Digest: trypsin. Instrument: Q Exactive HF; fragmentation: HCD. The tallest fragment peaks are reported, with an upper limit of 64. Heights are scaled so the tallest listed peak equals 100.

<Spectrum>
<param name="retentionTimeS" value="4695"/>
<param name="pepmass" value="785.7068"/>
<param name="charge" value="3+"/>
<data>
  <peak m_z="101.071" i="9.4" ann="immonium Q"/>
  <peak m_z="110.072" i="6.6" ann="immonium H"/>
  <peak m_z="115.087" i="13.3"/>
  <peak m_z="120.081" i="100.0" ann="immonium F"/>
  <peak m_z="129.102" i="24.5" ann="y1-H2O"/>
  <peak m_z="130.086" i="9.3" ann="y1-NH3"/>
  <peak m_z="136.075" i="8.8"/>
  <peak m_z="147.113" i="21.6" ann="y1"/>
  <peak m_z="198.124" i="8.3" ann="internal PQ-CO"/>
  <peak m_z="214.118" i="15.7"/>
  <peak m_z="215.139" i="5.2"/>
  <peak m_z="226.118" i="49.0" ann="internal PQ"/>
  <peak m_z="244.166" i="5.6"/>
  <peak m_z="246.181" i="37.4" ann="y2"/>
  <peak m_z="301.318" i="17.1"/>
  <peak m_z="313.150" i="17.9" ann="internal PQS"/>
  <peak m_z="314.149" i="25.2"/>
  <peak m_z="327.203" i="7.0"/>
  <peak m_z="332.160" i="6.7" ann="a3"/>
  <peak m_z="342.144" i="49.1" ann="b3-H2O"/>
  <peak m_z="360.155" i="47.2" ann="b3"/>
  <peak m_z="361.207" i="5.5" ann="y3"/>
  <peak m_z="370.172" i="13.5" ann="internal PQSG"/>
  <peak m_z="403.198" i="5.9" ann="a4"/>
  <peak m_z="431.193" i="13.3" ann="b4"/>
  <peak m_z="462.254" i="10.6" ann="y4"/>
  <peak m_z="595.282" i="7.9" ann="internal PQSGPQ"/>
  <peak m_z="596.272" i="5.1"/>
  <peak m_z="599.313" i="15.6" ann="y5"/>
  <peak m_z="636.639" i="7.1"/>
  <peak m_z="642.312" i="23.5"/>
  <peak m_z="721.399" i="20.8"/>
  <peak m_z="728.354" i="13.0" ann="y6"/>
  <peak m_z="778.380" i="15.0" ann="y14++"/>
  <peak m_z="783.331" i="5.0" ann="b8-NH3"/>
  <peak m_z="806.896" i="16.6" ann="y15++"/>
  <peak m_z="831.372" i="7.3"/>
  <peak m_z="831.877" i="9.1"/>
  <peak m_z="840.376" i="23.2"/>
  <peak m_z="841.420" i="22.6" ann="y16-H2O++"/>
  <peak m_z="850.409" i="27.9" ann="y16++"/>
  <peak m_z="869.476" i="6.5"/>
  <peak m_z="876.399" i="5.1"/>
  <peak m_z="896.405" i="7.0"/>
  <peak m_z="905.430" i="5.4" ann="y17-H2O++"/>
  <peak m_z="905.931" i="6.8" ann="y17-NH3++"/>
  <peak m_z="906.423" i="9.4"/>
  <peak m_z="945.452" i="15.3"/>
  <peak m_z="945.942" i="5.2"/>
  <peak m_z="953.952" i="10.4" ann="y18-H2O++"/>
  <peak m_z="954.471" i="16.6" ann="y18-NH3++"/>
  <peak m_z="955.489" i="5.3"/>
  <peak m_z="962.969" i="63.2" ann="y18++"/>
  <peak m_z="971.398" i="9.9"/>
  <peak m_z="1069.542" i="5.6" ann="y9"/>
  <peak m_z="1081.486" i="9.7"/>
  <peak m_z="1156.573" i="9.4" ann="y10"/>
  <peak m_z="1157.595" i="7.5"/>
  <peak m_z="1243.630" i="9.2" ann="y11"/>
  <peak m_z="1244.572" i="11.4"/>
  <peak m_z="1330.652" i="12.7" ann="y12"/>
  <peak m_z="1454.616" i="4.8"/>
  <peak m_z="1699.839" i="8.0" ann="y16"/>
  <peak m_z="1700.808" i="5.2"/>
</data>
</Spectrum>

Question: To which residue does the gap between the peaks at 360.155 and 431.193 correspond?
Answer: Measured gap 71.038 versus residue mass 71.037: a match to alanine (A).

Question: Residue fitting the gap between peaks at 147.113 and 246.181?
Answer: Gap 99.068: valine (V), residue mass 99.068.

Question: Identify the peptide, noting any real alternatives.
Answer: [-17.0265]-QTFAPQSGPQSSSDILEHTDVK, 0.99

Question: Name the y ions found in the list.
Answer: y1, y2, y3, y4, y5, y6, y9, y10, y11, y12, y14, y15, y16 and y18.

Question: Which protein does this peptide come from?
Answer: Reticulon-3 (Rtn3, Q9ES97), residues 710 to 731.

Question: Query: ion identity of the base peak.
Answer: The ion at m/z 120.081 is immonium F, corresponding to the immonium ion of phenylalanine.

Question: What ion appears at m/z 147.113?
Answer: The ion observed at m/z 147.113 is y1. It represents the last residue (K), charge 1+.